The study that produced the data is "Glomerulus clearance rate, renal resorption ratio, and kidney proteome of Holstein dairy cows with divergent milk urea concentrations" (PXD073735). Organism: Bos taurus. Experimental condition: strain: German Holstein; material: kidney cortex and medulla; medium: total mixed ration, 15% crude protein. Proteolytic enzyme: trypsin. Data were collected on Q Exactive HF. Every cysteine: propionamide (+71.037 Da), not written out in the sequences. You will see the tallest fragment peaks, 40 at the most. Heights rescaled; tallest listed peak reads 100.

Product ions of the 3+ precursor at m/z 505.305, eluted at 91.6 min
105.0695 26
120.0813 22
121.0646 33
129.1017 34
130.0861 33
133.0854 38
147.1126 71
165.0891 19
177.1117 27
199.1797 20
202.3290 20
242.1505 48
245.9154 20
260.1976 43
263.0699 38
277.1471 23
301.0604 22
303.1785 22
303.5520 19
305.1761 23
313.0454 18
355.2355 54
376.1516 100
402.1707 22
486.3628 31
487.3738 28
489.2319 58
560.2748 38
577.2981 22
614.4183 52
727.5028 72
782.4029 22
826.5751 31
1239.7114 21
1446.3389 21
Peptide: M(ox)DILAQVLQILLK 0.99
PTMs: oxidation on M1 | Elemental formula: C69H124N16O19S | Explained intensity: 59% | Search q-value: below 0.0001 | Protein match: Cullin-1 (CUL1, A0A3Q1M2H6)
Explained peaks:
129.1017: y(1)-H2O
130.0861: y(1)-NH3
147.1126: y(1)
242.1505: LQ internal
260.1976: y(2)
263.0699: b(2)
355.2355: LQI internal
376.1516: b(3)
486.3628: y(4)
489.2319: b(4)
560.2748: b(5)
614.4183: y(5)
727.5028: y(6)
826.5751: y(7)